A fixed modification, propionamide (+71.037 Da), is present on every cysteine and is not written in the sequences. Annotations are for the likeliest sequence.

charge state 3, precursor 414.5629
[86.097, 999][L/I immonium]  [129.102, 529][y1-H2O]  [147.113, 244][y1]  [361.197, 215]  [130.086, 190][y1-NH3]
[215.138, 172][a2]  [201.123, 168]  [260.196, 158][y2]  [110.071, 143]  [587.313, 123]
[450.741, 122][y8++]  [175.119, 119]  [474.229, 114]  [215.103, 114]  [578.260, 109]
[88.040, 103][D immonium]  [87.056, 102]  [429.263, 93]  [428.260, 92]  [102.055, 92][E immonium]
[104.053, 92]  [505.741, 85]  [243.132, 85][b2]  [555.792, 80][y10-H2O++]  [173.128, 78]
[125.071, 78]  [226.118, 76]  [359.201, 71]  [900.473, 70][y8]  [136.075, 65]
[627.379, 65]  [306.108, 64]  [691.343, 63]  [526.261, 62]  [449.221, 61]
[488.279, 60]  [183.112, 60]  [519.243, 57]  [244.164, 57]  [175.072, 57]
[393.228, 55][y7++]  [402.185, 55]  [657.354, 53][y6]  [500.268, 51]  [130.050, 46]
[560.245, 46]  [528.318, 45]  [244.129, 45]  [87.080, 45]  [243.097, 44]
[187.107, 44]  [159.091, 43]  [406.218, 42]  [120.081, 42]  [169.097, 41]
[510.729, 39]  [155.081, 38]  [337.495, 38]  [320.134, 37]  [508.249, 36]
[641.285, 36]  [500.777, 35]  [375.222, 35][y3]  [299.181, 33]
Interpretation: IEVDKN[Ammonia-loss]GKDLK [0.70]
Neutral mass: 1240.667 Da

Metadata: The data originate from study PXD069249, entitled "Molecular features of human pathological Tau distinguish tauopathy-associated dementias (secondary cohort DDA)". Biological source: Homo sapiens. Sample conditions: material: brain tissue, Brodmann area 39; extract: sarkosyl-insoluble fraction; clinical group: progressive supranuclear palsy. Enzyme used for proteolysis: trypsin. Run on Q Exactive HF, fragmented with HCD.